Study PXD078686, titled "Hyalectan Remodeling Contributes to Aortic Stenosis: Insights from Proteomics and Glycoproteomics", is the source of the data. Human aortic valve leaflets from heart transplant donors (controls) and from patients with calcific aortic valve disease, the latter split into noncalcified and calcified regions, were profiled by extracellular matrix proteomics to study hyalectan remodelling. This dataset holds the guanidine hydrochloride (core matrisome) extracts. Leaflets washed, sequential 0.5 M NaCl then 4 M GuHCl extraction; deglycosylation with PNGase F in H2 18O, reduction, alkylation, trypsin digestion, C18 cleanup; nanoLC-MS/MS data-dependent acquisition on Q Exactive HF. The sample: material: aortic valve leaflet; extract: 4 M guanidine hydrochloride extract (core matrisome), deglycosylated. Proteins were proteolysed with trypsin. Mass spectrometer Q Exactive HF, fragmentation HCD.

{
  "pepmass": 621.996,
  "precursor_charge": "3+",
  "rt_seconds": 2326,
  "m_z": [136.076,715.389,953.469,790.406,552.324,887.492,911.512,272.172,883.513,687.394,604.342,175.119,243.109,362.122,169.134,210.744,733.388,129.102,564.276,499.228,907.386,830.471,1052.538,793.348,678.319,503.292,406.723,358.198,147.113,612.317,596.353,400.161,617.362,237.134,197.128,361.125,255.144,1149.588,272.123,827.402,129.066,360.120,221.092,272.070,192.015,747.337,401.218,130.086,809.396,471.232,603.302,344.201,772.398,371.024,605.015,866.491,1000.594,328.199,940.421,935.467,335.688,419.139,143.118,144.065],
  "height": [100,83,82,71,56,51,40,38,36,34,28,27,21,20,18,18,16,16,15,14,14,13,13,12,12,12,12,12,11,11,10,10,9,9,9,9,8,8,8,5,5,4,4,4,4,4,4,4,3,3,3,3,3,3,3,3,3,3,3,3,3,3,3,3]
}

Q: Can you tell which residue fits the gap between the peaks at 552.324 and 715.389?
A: A difference of 163.065 is observed; it matches tyrosine (Y), residue mass 163.063.

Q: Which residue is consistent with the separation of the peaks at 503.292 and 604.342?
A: The gap amounts to 101.050; the matching residue is threonine (T) at residue mass 101.048.

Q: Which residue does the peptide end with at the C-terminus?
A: R = arginine.

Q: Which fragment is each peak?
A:
175.119: y1 +R
503.292: y4 +TQV
604.342: y5 +T
733.388: y6 +E
790.406: y7 +G
953.469: y8 +Y
1052.538: y9 +V
1149.588: y10 +P
552.324: b5
715.389: b6 +Y
358.198: b6++
406.723: b7++ +P
911.512: b8 +V
772.398: y7-H2O
935.467: y8-H2O
237.134: b2-NH3
687.394: a6
883.513: a8
169.134: internal-PV-CO
197.128: internal-PV
221.092: internal-YG
136.076: immonium Y

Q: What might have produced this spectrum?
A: RPALNYPVYGETTQVR - near certain

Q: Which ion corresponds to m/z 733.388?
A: m/z 733.388 is labelled y6, which refers to the last 6 residues (ETTQVR), charge 1+.